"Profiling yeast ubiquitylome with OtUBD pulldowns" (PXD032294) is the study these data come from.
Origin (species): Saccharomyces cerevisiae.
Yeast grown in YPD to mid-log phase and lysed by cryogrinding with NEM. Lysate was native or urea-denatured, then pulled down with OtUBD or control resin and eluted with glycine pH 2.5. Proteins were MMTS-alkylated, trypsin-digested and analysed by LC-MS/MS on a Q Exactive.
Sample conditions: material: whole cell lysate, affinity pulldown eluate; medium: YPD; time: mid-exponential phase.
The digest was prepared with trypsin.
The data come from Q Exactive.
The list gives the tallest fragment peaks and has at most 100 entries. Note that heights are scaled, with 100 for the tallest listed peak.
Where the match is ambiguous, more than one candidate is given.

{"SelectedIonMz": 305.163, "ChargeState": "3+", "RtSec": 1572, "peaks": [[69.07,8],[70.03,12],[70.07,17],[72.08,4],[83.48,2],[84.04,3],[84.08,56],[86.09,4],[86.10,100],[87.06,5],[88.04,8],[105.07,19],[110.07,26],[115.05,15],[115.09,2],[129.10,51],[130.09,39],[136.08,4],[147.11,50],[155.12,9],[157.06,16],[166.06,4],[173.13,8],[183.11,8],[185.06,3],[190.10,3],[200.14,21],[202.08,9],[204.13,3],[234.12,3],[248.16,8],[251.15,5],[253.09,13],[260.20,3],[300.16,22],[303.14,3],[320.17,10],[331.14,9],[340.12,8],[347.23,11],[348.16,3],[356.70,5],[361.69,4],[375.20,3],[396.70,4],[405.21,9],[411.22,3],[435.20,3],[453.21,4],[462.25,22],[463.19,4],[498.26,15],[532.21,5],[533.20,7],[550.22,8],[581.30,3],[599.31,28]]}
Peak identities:
  84.08 imm(K-17)
  86.10 imm(L/I)
  87.06 imm(N)
  88.04 imm(D)
  110.07 imm(H)
  129.10 y1-18
  130.09 y1-17
  147.11 y1
  185.06 b2-17
  202.08 b2
  251.15 int. IH
  253.09 int. HD
  260.20 y2
  300.16 y5(2+)
  340.12 int. HDS
  347.23 y3
  356.70 y6(2+)
  405.21 y7-17(2+)
  435.20 b4-17
  453.21 int. IHDS
  462.25 y4
  550.22 b5-17
  581.30 y5-18
  599.31 y5
Peptide candidates: {"SNIHDSIK": "99%"}
PTMs: none; Formula: C38H64N12O14; Calculated monoisotopic mass: 912.4665 Da; Explained intensity: 67%; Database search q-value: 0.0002; Measured neutral mass: 912.467 Da; Residues the ladder does not order: S1-N2